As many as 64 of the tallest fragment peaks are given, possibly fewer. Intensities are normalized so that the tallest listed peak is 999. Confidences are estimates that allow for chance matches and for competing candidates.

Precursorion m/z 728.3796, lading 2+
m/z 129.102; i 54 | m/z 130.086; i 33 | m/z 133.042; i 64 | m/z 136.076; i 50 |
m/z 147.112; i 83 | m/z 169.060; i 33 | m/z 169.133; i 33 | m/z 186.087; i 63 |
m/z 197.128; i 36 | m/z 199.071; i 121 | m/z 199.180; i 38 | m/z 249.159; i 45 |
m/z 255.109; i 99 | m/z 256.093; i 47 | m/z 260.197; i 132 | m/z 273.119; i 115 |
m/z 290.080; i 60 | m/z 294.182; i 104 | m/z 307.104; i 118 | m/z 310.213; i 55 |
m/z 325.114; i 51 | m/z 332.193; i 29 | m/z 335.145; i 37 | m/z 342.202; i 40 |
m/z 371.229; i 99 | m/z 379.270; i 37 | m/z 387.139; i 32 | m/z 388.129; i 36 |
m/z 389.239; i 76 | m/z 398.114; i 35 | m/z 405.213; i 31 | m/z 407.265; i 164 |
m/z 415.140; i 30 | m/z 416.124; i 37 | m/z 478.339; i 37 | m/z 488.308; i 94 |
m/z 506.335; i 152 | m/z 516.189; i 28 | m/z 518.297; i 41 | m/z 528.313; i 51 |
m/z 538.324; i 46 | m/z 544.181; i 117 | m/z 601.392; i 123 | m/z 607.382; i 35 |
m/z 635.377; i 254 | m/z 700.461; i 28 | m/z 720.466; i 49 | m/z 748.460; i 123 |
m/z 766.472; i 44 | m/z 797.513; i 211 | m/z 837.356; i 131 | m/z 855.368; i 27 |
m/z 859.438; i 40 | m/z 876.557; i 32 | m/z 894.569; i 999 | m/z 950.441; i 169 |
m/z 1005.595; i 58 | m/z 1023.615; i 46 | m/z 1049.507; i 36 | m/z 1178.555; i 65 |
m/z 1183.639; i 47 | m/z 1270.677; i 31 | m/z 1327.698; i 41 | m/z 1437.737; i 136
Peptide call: QGSC[+57.0215]EPPVLVELK
Certainty: confident
Lower-ranked matches: none
Mods: carbamidomethylation on C4
Calculated mass: 1454.7439 Da
Intensity explained: 77%
Bond coverage: 12 of 12
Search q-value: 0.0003
Precursor neutral mass: 1454.745 Da
Termini: one end was not made by the enzyme
Stretches of unproven order: none
Marked peaks: y1-18 (129.102), y1-17 (130.086), C(cam) immonium (133.042), y1 (147.112), b2-17 (169.060), int PV-28 (169.133), b2 (186.087), int PV (197.128), b3-18 (255.109), b3-17 (256.093), y2 (260.197), b3 (273.119), int C[+57.0215]E (290.080), int PPV (294.182), int PVL (310.213), int LVE (342.202), y3-18 (371.229), y3 (389.239), int PPVL (407.265), b4-18 (415.140), b4-17 (416.124), y4 (488.308), int PPVLV (506.335), int PVLVE (538.324), b5-18 (544.181), y5 (601.392), int PPVLVE (635.377), y6 (700.461), y7 (797.513), b8-18 (837.356), b8 (855.368), y8-18 (876.557), y8 (894.569), b9-18 (950.441), y9-18 (1005.595), y9 (1023.615), b10-18 (1049.507), b11-18 (1178.555), y10 (1183.639), y11 (1270.677), y12 (1327.698)

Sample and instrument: Sample details: organism: Cuerna striata; material: spermatostyles (pooled from several males); extract: SDS-PAGE gel slice, in-gel tryptic digest; fraction: gel slice 4. Proteins were digested with trypsin. Note that the instrument was Orbitrap Fusion Lumos.